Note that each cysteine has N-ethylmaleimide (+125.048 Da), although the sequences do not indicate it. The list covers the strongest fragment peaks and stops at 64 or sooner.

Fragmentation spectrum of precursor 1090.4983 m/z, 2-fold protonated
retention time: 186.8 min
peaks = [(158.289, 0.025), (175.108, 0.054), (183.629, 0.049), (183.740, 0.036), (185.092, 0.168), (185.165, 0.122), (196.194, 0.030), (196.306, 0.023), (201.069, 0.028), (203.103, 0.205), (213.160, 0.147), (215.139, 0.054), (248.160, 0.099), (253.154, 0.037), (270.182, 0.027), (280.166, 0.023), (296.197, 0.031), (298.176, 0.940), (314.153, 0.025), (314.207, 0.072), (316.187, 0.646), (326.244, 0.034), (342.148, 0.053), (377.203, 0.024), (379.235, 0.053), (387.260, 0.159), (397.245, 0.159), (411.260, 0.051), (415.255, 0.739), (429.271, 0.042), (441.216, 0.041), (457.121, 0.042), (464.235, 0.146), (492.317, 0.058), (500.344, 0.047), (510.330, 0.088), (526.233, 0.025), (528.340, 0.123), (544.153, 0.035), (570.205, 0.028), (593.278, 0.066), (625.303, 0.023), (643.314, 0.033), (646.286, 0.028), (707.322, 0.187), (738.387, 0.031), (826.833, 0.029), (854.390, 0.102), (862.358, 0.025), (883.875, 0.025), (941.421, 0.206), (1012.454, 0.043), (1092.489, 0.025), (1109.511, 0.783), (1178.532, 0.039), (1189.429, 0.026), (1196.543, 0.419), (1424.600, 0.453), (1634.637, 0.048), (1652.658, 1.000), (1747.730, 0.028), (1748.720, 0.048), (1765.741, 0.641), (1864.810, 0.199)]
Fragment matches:
mz,ion
1652.658,y13
298.176,b3-H2O
1109.511,y10
415.255,b4
316.187,b3
1765.741,y14
1424.600,y12
1196.543,y11
941.421,y8
203.103,b2
1864.810,y15
707.322,y6
185.092,b2-H2O
387.260,a4
397.245,b4-H2O
213.160,int(IV)
464.235,y4
528.340,b5
185.165,int(IV-CO)
854.390,y7
248.160,y2
510.330,b5-H2O
314.207,int(TIV)
593.278,y5
215.139,int(TI)
175.108,a2
342.148,int(IC)
1748.720,y14-NH3
1634.637,y13-H2O
500.344,a5
1012.454,y9
457.121,int(CC)
441.216,int(VIC)
1178.532,y11-H2O
544.153,int(CCS)
326.244,int(IVI)
738.387,b6-H2O
296.197,int(TIV-H2O)
826.833,y13^2
1747.730,y14-H2O
646.286,int(PASFNE)
570.205,int(ICC)
314.153,int(IC-CO)
1092.489,y10-NH3
377.203,y3
Leading candidate: TTIVICCSPASFNESETK
Posterior probability: 99%
Modifications: only the fixed ones | Bond coverage: 15 of 17 | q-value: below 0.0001 | Order not fixed by the main ion series: T17-K18

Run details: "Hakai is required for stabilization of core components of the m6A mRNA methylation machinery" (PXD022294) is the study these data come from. The sample under study is from Drosophila melanogaster. The sample: strain: S2R+; material: cells; genotype: control knockdown (lacZ dsRNA). Proteolytic enzyme: trypsin. Acquisition details: instrument Q Exactive Plus, fragmentation HCD.